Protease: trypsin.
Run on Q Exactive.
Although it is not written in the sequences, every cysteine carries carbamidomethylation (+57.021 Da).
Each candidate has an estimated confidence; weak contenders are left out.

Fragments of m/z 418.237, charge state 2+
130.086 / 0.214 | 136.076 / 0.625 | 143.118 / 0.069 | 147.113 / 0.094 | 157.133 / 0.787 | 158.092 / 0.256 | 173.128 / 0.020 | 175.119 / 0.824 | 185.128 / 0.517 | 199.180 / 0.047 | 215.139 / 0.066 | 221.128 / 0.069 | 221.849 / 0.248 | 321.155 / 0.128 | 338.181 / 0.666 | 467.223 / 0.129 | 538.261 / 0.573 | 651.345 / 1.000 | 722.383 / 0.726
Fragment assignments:
mz,ion
175.12,y1
338.18,y2
467.22,y3
538.26,y4
651.35,y5
722.38,y6
185.13,b2
158.09,y1-NH3
321.16,y2-NH3
157.13,a2
136.08,imm(Y)
Putative IDs:
- LALAQ[Deamidated]YR, 0.99
PTMs: deamidation on Q5; Share of listed intensity explained: 88%; Measured neutral mass: 834.459 Da; Stretches of unproven order: none